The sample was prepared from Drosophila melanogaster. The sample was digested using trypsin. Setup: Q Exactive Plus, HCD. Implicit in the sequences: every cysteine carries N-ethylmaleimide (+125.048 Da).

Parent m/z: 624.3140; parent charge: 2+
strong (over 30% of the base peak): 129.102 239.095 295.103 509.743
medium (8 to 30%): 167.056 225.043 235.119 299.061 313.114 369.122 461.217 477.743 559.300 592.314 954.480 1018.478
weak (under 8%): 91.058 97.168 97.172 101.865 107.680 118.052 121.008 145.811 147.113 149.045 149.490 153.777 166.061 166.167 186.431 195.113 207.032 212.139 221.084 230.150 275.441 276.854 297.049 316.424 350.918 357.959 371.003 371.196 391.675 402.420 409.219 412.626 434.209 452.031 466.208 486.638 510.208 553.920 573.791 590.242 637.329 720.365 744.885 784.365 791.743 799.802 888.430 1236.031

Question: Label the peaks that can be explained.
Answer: 409.219 is y3 +SFR | 637.329 is y5 +VE | 784.365 is y6 +M(ox) | 461.217 is y7++ +H | 1018.478 is y8 +P | 509.743 is y8++ | 573.791 is y9++ +K | 230.150 is b2 +TK | 720.365 is y6-CH4SO | 954.480 is y8-CH4SO | 477.743 is y8-CH4SO++ | 212.139 is b2-H2O | 592.314 is precursor-CH4SO++

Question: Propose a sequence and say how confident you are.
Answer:
1. TKPHM(ox)VESFR [firm]

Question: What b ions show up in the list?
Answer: b2.